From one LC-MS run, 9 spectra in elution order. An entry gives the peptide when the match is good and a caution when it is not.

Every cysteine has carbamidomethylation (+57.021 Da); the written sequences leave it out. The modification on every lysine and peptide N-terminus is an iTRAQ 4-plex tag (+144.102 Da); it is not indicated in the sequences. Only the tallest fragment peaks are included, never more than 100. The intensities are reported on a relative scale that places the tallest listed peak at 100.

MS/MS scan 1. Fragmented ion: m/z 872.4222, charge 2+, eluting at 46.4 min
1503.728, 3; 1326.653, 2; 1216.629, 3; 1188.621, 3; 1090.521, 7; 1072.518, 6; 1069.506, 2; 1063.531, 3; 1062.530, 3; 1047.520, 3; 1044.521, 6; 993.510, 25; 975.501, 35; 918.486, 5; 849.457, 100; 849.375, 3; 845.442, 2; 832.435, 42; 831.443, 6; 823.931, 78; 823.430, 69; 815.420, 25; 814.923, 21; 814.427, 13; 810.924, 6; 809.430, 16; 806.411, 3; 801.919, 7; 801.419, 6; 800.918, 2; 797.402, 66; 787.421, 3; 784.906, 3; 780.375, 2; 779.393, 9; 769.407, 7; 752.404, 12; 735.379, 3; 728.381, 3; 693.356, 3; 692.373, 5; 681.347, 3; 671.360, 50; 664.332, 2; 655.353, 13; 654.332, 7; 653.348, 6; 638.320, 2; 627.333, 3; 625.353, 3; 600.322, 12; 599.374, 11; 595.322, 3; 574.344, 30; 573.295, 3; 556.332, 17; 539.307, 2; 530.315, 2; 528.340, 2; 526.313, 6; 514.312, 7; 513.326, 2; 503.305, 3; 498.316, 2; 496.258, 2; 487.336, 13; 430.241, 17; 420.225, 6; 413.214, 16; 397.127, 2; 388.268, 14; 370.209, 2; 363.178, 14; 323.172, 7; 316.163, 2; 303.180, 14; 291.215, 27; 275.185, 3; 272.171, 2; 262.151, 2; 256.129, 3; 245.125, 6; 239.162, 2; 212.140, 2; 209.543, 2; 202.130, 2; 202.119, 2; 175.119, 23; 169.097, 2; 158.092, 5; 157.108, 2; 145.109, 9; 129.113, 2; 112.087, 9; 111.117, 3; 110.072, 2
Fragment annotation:
112.087 imm. R-NH3
129.113 imm. R
145.109 tag ion
157.108 y1-H2O
158.092 y1-NH3
169.097 int(AP)
175.119 y1
202.130 b1
245.125 y2-NH3
256.129 int(PAS)
262.151 y2
275.185 a2
303.180 b2
316.163 y3-NH3
323.172 int(PPGA)
413.214 y4-NH3
420.225 int(PPPGA)
430.241 y4
496.258 b9-H3PO4 2+
528.340 a4
539.307 b4-NH3
556.332 b4
573.295 b11-H3PO4 2+
638.320 y7-NH3
653.348 b5-H2O
654.332 b5-NH3
655.353 y7
671.360 b5
728.381 b6
735.379 y8-NH3
752.404 y8
797.402 b7-H3PO4
823.430 p-H3PO4 2+
823.931 p-H3PO4 2+ M+1
831.443 y9-H2O
832.435 y9-NH3
849.457 y9
918.486 y10-H3PO4
975.501 y11-H3PO4
1090.521 y12-H3PO4
1216.629 b12-H3PO4
Peptide candidates:
1. GTPRN[Deamidated]GS[Phospho]PPPGAPASR	0.90
Monoisotopic mass: 1742.8223 Da
Error: +4.3 ppm
Organism: Mus musculus

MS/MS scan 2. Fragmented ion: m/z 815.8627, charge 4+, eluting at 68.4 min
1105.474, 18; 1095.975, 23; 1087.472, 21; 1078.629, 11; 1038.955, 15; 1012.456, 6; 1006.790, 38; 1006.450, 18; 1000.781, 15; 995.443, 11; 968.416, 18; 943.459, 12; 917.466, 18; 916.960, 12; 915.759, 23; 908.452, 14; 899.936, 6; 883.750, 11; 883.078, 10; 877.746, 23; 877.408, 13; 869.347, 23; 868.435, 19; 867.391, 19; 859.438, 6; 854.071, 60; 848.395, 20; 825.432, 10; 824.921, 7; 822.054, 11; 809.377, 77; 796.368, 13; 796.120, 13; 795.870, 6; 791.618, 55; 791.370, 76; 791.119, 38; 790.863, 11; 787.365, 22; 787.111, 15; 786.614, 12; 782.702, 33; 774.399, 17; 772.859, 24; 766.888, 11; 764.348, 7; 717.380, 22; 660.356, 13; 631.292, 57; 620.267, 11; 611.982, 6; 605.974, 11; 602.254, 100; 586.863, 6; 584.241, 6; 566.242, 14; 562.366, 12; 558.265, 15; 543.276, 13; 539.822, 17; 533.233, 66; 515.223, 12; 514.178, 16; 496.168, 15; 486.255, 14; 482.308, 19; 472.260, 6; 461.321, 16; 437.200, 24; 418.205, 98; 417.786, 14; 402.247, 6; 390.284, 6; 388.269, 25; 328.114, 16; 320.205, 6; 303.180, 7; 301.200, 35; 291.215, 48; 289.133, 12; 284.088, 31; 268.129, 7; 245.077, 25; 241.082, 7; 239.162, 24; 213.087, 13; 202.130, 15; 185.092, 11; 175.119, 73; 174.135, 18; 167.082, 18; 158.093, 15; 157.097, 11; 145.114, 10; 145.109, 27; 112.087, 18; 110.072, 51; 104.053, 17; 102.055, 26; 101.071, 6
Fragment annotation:
101.071 imm. Q
102.055 imm. E
104.053 imm. M
110.072 imm. H
112.087 imm. R-NH3
145.109 tag ion
158.093 y1-NH3
174.135 a1
175.119 y1
202.130 b1
245.077 int(ED)
289.133 y2-NH3
303.180 b2
418.205 b3
437.200 y3
486.255 b7-H3PO4 2+
515.223 b4-H2O
533.233 b4
543.276 b8-H3PO4 2+
566.242 y4
602.254 b5-H3PO4
631.292 y10 2+
772.859 b12-H3PO4 2+
791.119 p-H3PO4 4+
791.370 p-H3PO4 4+ M+1
791.618 p-H3PO4 4+ M+2
809.377 y13 2+
854.071 y20 3+
869.347 y7
968.416 y8
995.443 y16 2+
1038.955 y17 2+
1087.472 y9-H2O
1095.975 y18 2+
1105.474 y9
Peptide candidates:
1. GTDDS[Phospho]PKNSQEDLQDRHVSSEEMMR via the M+1 peak	0.90
2. GTDDSPKNS[Phospho]QEDLQDRHVSSEEMMR via the M+1 peak	0.05
These differ only in where the modification sits.
Monoisotopic mass: 3258.4162 Da
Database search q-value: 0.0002

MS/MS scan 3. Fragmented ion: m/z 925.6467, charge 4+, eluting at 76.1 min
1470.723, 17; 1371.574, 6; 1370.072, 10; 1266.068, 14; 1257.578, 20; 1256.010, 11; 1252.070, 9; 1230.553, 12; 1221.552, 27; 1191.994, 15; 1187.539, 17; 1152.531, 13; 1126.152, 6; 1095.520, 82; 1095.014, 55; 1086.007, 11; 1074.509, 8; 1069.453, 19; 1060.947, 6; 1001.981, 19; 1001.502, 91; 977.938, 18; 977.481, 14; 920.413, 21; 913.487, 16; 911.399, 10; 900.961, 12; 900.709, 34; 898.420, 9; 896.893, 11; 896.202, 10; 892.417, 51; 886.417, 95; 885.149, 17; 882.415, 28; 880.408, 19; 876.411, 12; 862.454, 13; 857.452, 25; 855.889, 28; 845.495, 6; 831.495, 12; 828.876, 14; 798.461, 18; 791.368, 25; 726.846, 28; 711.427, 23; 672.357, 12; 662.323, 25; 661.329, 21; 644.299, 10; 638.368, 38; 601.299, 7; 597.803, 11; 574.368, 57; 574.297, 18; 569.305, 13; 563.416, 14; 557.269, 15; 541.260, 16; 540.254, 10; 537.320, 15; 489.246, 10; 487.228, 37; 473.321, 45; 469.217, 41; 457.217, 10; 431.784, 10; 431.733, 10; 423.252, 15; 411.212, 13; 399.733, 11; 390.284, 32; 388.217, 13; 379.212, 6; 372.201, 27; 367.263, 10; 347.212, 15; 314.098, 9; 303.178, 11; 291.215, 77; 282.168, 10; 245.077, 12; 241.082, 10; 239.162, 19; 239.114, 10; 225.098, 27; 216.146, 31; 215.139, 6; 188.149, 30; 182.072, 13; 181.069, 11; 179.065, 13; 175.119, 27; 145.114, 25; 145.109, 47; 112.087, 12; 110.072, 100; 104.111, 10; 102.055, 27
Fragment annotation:
102.055 imm. E
110.072 imm. H
112.087 imm. R-NH3
145.109 tag ion
282.168 b1
291.215 y1
379.212 y5-H2O 2+
388.217 y5 2+
390.284 y2
399.733 y6-CH4SO 2+
411.212 b2
431.733 y6 2+
473.321 y3-CH4SO
489.246 y7 2+
537.320 y3
540.254 b3
541.260 b7 2+
574.368 y4-CH4SO
597.803 b8 2+
601.299 y9-H2O 2+
638.368 y4
662.323 b9 2+
711.427 y5-CH4SO
726.846 b10 2+
791.368 b11 2+
798.461 y6-CH4SO
855.889 b12 2+
862.454 y6
911.399 b13-H2O 2+
913.487 y7-CH4SO
920.413 b13 2+
977.481 y7
1069.453 b16-H3PO4 2+
1256.010 b19-H3PO4 2+
1370.072 b21-H3PO4 2+
Peptide candidates:
1. HEEQQRELEEEEENS[Phospho]DEDELDSHTM[Oxidation]VK via the M+1 peak	0.99
Monoisotopic mass: 3697.5454 Da
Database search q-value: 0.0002
Organism: Mus musculus

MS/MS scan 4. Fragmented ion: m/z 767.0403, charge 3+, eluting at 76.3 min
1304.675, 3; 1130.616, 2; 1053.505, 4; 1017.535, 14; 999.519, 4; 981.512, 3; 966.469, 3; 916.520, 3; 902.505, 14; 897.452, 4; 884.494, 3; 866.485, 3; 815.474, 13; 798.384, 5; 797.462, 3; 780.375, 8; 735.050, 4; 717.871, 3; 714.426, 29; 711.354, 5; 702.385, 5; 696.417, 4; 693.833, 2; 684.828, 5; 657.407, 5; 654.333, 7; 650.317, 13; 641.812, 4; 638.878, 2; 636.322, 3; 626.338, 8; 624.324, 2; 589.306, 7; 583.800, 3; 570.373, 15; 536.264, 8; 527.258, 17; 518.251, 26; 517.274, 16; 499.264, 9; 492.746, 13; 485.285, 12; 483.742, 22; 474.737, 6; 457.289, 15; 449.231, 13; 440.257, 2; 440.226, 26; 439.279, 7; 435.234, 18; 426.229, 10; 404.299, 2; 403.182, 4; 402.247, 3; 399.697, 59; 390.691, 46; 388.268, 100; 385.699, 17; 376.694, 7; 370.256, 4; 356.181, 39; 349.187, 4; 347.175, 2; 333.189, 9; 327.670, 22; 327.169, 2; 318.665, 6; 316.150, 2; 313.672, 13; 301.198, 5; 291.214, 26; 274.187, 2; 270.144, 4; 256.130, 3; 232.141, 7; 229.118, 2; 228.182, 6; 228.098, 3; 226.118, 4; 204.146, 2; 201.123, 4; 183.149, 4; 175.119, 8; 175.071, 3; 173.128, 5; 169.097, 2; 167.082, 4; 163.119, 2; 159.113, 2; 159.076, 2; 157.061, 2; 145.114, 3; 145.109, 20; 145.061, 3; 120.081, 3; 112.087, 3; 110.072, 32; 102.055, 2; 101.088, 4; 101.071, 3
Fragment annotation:
110.072 imm. H
145.061 int(GS)
145.109 tag ion
157.061 int(SS-H2O)
159.076 int(TG)
173.128 int(SL-CO)
175.071 int(SS)
201.123 int(SL)
204.146 a1
232.141 b1
274.187 y1-NH3
291.214 y1
318.665 b5-H2O 2+
327.670 b5 2+
333.189 b2
347.175 b6-H2O 2+
356.181 b6 2+
370.256 y2-H2O
388.268 y2
390.691 b7-H2O 2+
399.697 b7 2+
402.247 a3
440.226 b8-H2O 2+
449.231 b8 2+
457.289 y3-H3PO4
483.742 b9-H2O 2+
492.746 b9 2+
499.264 b4-H2O
517.274 b4
527.258 b10-H2O 2+
536.264 b10 2+
570.373 y4-H3PO4
583.800 b11-H2O 2+
626.338 a5
636.322 b5-H2O
654.333 b5
657.407 y5-H3PO4
684.828 b13-NH3 2+
711.354 b6
714.426 y6-H3PO4
780.375 b7-H2O
798.384 b7
815.474 y7-H3PO4
897.452 b8
902.505 y8-H3PO4
966.469 b9-H2O
1053.505 b10-H2O
Peptide candidates:
1. STPSHGSVSSLNSTGSLS[Phospho]PK via the M+1 peak	0.90
Monoisotopic mass: 2297.1144 Da
Organism: Mus musculus

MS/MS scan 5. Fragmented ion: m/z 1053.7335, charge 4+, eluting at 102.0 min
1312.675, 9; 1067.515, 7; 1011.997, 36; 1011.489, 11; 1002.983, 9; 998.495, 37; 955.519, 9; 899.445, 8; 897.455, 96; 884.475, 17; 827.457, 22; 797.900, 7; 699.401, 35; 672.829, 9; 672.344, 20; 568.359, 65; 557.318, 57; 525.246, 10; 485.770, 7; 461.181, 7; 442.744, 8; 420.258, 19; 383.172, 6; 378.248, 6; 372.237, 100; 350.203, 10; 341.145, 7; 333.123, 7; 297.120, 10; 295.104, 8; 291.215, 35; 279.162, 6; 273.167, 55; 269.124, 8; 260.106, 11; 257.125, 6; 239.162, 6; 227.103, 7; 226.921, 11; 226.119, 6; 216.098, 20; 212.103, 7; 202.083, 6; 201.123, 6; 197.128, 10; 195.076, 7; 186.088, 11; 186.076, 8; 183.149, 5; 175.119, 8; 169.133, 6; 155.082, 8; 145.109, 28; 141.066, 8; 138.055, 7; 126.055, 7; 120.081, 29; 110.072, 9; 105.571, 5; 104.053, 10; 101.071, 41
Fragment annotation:
101.071 imm. Q
104.053 imm. M
110.072 imm. H
120.081 imm. F
145.109 tag ion
155.082 int(PG)
169.133 int(VP-CO)
186.088 int(QG)
197.128 int(VP)
201.123 int(VT)
202.083 int(GGS)
212.103 int(PGG)
216.098 int(SQ)
226.119 int(QP)
257.125 int(QGA)
260.106 int(MQ)
273.167 b1
279.162 y3 2+
291.215 y1
333.123 int(GM[Oxidation]Q)
341.145 int(PQD)
372.237 b2
420.258 y2
557.318 y3
568.359 b4
672.344 y4
699.401 b5
797.900 y13 2+
827.457 b6
884.475 b7
897.455 y6
955.519 b8
998.495 y7
1011.489 y18-H3PO4 2+
1011.997 y18-H3PO4 2+ M+1
1312.675 y10
Peptide candidates:
1. QVPVMQGAGM[Oxidation]QGASMQGGSQPGGFS[Phospho]PGQSQVTPQDHEK via the M+2 peak	0.65
2. QVPVMQGAGM[Oxidation]QGAS[Phospho]MQGGSQPGGFSPGQSQVTPQDHEK via the M+2 peak	0.10
3. QVPVMQGAGM[Oxidation]QGASMQGGS[Phospho]QPGGFSPGQSQVTPQDHEK via the M+2 peak	0.10
These differ only in where the modification sits.
Organism: Mus musculus

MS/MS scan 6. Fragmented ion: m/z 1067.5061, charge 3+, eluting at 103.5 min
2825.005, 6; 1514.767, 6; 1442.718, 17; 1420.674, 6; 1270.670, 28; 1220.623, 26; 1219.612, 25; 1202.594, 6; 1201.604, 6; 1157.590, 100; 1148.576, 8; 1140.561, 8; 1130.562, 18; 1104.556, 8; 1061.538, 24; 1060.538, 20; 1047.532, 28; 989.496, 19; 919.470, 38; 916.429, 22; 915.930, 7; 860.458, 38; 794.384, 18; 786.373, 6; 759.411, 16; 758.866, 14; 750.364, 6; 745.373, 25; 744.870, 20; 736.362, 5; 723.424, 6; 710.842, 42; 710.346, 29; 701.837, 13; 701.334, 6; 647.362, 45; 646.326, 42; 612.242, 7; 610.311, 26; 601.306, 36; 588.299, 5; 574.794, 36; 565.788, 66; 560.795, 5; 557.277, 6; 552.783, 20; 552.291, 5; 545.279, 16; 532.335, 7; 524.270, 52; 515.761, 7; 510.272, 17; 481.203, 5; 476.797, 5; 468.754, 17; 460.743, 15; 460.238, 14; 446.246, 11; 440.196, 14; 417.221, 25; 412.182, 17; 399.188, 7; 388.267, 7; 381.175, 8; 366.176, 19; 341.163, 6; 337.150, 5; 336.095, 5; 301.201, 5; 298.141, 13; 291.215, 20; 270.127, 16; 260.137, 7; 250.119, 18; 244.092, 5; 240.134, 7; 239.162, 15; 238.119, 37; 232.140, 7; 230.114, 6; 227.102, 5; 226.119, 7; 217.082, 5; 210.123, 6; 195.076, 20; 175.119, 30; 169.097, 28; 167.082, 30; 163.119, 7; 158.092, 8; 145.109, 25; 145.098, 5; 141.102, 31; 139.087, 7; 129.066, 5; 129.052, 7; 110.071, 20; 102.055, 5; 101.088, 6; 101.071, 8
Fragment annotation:
101.071 imm. Q
102.055 imm. E
129.066 int(AG)
141.102 int(PA-CO)
145.109 tag ion
158.092 y1-NH3
169.097 int(PA)
175.119 y1
230.114 int(QT)
232.140 y2
240.134 int(PAA)
244.092 int(AGD)
260.137 b1
298.141 int(PAE)
336.095 int(S[Phospho]PA)
399.188 int(PAET)
412.182 int(PAAGD)
417.221 y4
460.238 b6 2+
460.743 b6 2+ M+1
515.761 b7-NH3 2+
524.270 b7 2+
532.335 b2
545.279 y5
565.788 b8-H2O 2+
574.794 b8 2+
601.306 b9-H2O 2+
610.311 b9 2+
646.326 y6
647.362 b3
710.346 b11-H3PO4 2+
710.842 b11-H3PO4 2+ M+1
758.866 b12-H3PO4 2+
759.411 y7
794.384 b13-H3PO4 2+
860.458 y8
915.930 b16-H3PO4 2+
916.429 b16-H3PO4 2+ M+1
919.470 b6
989.496 y9
1047.532 b7
1060.538 y10
1061.538 y10 M+1
1130.562 b8-H2O
1140.561 y11-NH3
1148.576 b8
1157.590 y11
1201.604 b9-H2O
1202.594 b9-NH3
1219.612 b9
1220.623 b9 M+1
1270.670 y12
1442.718 y14
Peptide candidates:
1. DKDSGQQTAMS[Phospho]PAAGDLPAETLTQGQGR via the M+2 peak	0.99
Monoisotopic mass: 3197.4904 Da
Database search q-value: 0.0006
Organism: Mus musculus

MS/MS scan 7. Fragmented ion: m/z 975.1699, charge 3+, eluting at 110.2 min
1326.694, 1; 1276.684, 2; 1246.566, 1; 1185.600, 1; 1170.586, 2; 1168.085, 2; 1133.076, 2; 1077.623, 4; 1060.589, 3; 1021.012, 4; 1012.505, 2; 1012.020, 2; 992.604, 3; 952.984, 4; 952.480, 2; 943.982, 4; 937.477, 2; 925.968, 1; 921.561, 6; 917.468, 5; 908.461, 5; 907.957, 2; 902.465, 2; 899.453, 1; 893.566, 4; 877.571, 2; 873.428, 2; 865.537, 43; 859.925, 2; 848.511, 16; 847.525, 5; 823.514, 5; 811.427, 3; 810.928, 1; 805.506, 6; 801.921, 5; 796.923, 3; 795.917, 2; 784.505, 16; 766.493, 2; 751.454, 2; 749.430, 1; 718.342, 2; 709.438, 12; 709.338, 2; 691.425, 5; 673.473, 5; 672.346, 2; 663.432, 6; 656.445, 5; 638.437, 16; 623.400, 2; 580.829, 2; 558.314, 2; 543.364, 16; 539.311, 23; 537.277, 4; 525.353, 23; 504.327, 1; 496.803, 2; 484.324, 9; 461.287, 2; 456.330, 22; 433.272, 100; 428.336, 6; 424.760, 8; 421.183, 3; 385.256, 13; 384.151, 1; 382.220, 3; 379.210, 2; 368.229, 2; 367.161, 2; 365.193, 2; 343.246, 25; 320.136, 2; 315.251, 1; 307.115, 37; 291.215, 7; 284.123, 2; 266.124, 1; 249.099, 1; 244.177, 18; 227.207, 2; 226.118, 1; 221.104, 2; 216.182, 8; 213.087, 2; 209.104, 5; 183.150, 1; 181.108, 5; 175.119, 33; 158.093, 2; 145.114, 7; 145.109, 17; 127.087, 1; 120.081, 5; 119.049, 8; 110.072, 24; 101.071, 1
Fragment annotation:
101.071 imm. Q
110.072 imm. H
145.109 tag ion
158.093 y1-NH3
175.119 y1
181.108 int(HA-CO)
209.104 int(HA)
213.087 int(PD)
216.182 a1
226.118 int(PQ)
244.177 b1
266.124 int(QH)
284.123 int(APD)
315.251 a2
343.246 b2
368.229 y3-NH3
379.210 int(LQH)
382.220 int(PQR)
385.256 y3
421.183 int(HAPD)
424.760 y7-NH3 2+
428.336 a3
433.272 y7 2+
456.330 b3
461.287 b7 2+
484.324 y4
496.803 b8 2+
525.353 b4-H2O
539.311 y9 2+
543.364 b4
580.829 y10-H3PO4 2+
623.400 y5-NH3
638.437 b5-H2O
656.445 b5
691.425 int(PQRVPL)
751.454 y6-NH3
766.493 b6-H2O
784.505 b6
810.928 y15-H3PO4 2+
811.427 y15-H3PO4 2+ M+1
848.511 y7-NH3
859.925 y15 2+
865.537 y7
893.566 a7
921.561 b7
952.480 y18-H3PO4 2+
952.984 y18-H3PO4 2+ M+1
992.604 b8
1021.012 y19-H3PO4 2+
1060.589 y9-NH3
1077.623 y9
Peptide candidates:
1. VVLSLQHAPDATSNST[Phospho]PDPQRVPLR via the M+1 peak	0.85
Monoisotopic mass: 2921.4882 Da
Organism: Mus musculus

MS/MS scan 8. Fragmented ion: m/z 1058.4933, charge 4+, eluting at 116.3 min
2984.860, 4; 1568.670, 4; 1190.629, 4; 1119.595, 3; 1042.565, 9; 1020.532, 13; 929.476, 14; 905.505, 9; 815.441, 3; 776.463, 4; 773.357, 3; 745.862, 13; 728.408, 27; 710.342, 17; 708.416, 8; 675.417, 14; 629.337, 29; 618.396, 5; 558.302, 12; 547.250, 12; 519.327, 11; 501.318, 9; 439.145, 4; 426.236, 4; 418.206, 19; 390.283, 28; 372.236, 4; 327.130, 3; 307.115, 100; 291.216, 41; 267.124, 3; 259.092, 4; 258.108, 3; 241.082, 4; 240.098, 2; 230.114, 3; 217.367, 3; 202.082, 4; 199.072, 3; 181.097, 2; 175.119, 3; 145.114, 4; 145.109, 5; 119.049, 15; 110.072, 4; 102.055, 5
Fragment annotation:
102.055 imm. E
145.109 tag ion
202.082 int(SN)
230.114 int(TQ)
240.098 int(QE-H2O)
241.082 int(EE-H2O)
258.108 int(QE)
259.092 int(EE)
291.216 y1
372.236 b2
390.283 y2
426.236 int(PTVQ)
501.318 y3-H2O
519.327 y3
558.302 b4
618.396 y4
629.337 b5
675.417 y5
728.408 b6
776.463 y6
815.441 b7
905.505 y7
929.476 b8
1020.532 y8
1042.565 b9
1119.595 y9
Peptide candidates:
1. VQGEAVSNIQENTQT[Phospho]PTVQEESEEEEVDETGVEVK via the M+2 peak	0.45
2. VQGEAVSNIQENTQTPTVQEES[Phospho]EEEEVDETGVEVK via the M+2 peak	0.20
3. VQGEAVSNIQENT[Phospho]QTPTVQEESEEEEVDETGVEVK via the M+2 peak	0.10
4. VQGEAVSNIQENTQTPT[Phospho]VQEESEEEEVDETGVEVK via the M+2 peak	0.10
These differ only in where the modification sits.
Organism: Mus musculus

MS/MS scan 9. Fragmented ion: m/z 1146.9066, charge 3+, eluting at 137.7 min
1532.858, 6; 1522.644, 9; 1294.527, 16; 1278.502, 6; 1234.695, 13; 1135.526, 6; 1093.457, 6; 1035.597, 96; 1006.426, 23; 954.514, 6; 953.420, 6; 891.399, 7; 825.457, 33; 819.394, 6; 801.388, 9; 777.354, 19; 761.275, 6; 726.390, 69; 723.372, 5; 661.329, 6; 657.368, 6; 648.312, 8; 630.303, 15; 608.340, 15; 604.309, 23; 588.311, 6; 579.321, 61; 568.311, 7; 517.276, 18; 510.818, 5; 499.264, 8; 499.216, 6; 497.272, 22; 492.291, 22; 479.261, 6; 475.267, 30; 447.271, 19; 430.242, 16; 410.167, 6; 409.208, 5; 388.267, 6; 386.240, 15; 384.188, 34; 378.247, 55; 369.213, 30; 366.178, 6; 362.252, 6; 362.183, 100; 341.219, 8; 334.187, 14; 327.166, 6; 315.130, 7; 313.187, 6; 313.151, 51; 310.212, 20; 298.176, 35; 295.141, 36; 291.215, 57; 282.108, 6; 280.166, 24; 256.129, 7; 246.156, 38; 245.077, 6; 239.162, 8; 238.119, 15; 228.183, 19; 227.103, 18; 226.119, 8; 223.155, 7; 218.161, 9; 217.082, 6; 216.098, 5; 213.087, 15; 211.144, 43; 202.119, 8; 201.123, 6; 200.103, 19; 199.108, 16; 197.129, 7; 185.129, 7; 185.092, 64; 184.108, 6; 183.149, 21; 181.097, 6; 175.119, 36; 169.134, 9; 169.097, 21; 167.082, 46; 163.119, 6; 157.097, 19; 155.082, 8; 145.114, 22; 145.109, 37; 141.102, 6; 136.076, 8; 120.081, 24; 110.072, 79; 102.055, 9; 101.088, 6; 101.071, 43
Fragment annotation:
101.071 imm. Q
102.055 imm. E
120.081 imm. F
145.109 tag ion
218.161 a1
238.119 int(APS-H2O)
246.156 b1
256.129 int(APS)
280.166 int(PSL-H2O)
291.215 y1
295.141 int(PSQ-H2O)
298.176 int(PSL)
310.212 int(PLV)
313.151 int(PSQ)
313.187 int(LAQ)
369.213 int(APSL)
378.247 y2
384.188 int(PSQA)
430.242 b3
475.267 y3-NH3
492.291 y3
497.272 int(PSLAQ)
499.264 b4-H2O
517.276 b4
579.321 y4
630.303 b5-H2O
648.312 b5
726.390 y5
777.354 b6
825.457 y6
891.399 b7
1006.426 b8
1035.597 y8
1093.457 b9
1234.695 y10
1294.527 b11
1522.644 b13
Peptide candidates:
1. TPSSMENDSSNLDPSQAPSLAQPLVFSNSK via the M+2 peak	0.98
Monoisotopic mass: 3435.6708 Da
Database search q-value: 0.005

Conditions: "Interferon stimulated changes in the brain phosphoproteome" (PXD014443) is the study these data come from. The biological source of the sample is Mus musculus. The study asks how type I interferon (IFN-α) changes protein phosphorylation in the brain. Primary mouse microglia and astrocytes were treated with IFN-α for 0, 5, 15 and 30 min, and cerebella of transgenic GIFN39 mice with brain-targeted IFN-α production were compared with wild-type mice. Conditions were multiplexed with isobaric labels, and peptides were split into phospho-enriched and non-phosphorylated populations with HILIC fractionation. Sample conditions: material: primary astrocytes; extract: singly phosphorylated peptides; fraction: 2. Digestion was done with trypsin. The data come from Q Exactive.